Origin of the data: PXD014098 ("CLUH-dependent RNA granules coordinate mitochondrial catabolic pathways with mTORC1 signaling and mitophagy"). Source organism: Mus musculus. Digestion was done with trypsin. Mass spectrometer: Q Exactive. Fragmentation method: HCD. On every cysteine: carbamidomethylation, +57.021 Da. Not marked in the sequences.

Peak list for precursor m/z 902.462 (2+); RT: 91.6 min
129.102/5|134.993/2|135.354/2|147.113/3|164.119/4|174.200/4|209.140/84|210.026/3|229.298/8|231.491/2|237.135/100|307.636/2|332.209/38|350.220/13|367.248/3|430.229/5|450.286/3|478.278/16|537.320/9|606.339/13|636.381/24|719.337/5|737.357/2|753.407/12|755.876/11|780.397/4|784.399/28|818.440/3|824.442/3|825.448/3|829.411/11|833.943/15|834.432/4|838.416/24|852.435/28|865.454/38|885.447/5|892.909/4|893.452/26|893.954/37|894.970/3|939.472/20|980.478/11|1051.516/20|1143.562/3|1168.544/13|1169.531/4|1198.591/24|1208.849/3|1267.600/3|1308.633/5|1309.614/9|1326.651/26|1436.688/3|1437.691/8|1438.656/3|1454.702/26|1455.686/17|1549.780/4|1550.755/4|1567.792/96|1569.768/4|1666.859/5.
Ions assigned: 237.135 b2, 1567.792 y13, 209.140 a2, 332.209 b3-H2O, 865.454 y7, 893.954 parent-NH3++, 784.399 y13++, 1454.702 y12, 1326.651 y11, 893.452 parent-H2O++, 1198.591 y10, 636.381 y5, 1051.516 y9, 939.472 b8, 478.278 b4, 833.943 y14++, 606.339 b5, 1168.544 b10, 350.220 b3, 753.407 b6, 829.411 b14++, 980.478 y8, 755.876 b13++, 1309.614 y11-NH3, 537.320 y4, 1437.691 y12-NH3, 129.102 y1-H2O, 1308.633 y11-H2O, 1666.859 y14, 719.337 y12-NH3++, 1550.755 y13-NH3, 1549.780 y13-H2O, 1436.688 y12-H2O, 147.113 y1, 450.286 y3, 1267.600 b11, 824.442 b7
Top candidate: HVLQQFADNDVSRFK 99%
Mods: none | Molecular formula: C80H122N24O24 | Matched intensity: 84% | Bond coverage: 13 of 14 | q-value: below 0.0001 | Source protein: Peroxisomal multifunctional enzyme type 2 (Hsd17b4, P51660) | Organism: Mus musculus | Precursor neutral mass: 1802.909 Da